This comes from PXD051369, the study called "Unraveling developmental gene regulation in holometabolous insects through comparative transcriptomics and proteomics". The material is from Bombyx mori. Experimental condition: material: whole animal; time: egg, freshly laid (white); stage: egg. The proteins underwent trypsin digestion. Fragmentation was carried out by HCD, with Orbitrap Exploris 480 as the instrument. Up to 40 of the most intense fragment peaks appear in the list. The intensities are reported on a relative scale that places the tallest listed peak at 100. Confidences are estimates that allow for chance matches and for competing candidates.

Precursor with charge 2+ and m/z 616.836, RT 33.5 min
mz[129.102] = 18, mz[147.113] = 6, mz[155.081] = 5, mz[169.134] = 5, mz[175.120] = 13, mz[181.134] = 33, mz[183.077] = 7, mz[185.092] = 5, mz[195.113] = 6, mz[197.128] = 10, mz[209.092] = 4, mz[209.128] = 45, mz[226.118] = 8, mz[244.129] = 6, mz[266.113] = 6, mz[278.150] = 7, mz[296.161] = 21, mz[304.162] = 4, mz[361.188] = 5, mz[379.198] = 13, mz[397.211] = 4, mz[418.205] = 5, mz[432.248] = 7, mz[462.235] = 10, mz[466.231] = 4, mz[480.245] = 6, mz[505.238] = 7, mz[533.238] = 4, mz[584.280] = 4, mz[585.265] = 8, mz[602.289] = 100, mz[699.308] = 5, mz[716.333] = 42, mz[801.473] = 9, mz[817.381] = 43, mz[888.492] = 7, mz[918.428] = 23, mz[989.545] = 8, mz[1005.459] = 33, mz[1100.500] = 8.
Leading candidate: DKTSPK(+57.02)VSWK (35%); or something unlisted (65%)
Marked peaks: 129.102 = y1-H2O | 801.473 = y6 | 226.118 = b2-H2O | 989.545 = y8 | 888.492 = y7 | 147.113 = y1 | 244.129 = b2